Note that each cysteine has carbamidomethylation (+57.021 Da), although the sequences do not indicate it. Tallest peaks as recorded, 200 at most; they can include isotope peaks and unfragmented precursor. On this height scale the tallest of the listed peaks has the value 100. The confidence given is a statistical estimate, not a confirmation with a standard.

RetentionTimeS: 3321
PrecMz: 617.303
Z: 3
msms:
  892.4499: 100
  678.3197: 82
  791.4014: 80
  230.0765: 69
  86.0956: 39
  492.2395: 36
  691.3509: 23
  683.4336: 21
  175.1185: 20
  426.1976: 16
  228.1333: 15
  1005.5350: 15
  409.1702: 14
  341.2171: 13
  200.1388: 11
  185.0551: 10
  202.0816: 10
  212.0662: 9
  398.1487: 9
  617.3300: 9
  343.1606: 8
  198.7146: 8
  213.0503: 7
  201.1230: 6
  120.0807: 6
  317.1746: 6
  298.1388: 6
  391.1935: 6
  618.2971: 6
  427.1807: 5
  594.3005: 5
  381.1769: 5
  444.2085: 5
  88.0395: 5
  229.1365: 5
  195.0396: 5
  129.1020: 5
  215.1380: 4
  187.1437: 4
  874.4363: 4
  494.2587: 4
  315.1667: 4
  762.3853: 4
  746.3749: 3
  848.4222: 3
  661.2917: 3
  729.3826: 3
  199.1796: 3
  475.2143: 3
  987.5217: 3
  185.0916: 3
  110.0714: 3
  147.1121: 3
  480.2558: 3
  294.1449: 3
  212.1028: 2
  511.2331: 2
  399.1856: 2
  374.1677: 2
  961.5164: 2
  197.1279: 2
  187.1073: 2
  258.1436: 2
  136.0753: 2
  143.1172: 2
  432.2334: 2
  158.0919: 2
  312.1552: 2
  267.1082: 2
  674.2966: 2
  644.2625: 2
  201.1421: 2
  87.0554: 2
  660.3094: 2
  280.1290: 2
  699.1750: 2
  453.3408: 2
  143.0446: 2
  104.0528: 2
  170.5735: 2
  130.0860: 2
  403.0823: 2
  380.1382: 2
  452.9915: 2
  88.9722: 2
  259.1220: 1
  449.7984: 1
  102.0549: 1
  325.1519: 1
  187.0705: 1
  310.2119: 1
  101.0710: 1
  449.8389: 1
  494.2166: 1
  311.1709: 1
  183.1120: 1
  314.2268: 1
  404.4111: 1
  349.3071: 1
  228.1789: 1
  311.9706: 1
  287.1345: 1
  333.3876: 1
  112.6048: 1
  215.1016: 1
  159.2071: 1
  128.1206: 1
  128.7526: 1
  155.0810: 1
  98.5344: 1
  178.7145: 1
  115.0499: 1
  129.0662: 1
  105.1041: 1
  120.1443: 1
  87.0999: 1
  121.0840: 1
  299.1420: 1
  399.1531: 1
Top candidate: EHMIYTVDVAPNFASR
Assignment confidence: confident
Mods: none; Elemental formula: C82H124N22O25S; Theoretical neutral mass: 1848.8829 Da; Intensity explained: 16%; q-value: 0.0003; Protein's organism: Schistosoma mansoni; Precursor neutral mass: 1848.887 Da; Order taken from the database: E1-H2, T6-V9, F13-S15
Ions assigned:
- 86.10: imm. L/I
- 691.35: y6
- 175.12: y1
- 398.15: b3
- 120.08: imm. F
- 594.30: y5
- 88.04: imm. D
- 762.39: y7
- 110.07: imm. H
- 480.26: y4
- 511.23: b4
- 136.08: imm. Y
- 158.09: y1-NH3
- 267.11: b2
- 674.30: b5
- 87.06: imm. N
- 104.05: imm. M
- 380.14: b3-H2O
- 102.05: a1
- 87.10: imm. L/I iso1
- 121.08: imm. F iso1
- 399.15: b3 iso1
Likely co-fragmented peptide: DNLTLWTSER, 2+, precursor 617.81. Ions: b2 230.08, b3 343.16, y3 391.19, b4 444.21, y4 492.24, y5 678.32, y6 791.40, y7 892.45, y8 1005.54

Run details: Origin (species): Schistosoma mansoni. The sample: material: esophageal fragment of adult worm; time: adult, 45 days after mouse infection. The sample was digested using trypsin. The mass spectrometer was Q Exactive HF.